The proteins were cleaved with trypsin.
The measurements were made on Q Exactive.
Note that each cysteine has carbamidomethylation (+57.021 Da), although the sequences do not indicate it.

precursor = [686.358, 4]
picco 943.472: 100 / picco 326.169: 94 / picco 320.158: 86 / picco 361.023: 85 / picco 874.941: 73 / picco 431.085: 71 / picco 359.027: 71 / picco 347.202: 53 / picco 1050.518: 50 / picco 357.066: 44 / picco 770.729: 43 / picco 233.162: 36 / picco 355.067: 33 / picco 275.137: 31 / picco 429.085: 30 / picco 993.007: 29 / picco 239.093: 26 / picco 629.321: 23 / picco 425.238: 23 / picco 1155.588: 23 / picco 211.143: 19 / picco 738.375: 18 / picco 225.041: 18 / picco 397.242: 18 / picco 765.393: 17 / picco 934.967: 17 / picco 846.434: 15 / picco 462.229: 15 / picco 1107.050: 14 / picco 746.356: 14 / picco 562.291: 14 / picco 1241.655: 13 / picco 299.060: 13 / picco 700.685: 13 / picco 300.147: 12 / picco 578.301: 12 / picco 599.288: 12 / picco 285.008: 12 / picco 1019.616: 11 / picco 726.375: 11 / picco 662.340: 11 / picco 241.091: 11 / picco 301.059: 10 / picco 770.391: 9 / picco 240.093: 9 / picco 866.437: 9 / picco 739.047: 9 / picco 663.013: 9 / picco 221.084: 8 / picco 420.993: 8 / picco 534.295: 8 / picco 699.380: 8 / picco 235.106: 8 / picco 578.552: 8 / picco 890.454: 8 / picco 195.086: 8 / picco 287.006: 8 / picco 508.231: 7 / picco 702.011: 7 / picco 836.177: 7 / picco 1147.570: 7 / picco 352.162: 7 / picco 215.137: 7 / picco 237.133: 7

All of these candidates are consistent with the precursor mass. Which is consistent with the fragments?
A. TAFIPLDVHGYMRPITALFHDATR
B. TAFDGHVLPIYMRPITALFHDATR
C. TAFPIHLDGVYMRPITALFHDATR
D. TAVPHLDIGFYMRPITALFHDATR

A fits best. b and y ions that find a matching peak: 20 for A, 9 for B, 11 for C and 8 for D.

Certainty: near certain, 99%
Annotated peaks: y16 2+ 943.472, int. PLD 326.169, b3 320.158, y15 2+ 874.941, y3 347.202, y18 2+ 1050.518, y20 3+ 770.729, y17 2+ 993.007, y16 3+ 629.321, int. PLDV 425.238, y20 2+ 1155.588, int. IP 211.143, y19 3+ 738.375, y16-NH3 2+ 934.967, y14 2+ 846.434, y4 462.229, y19 2+ 1107.050, y6 746.356, y11 1241.655, y18 3+ 700.685, y5 2+ 300.147, y5 599.288, y17 3+ 662.340, y15-NH3 2+ 866.437, y12 2+ 699.380, int. HG 195.086, int. GYMR 508.231, int. DVH 352.162, int. IT 215.137, int. VH 237.133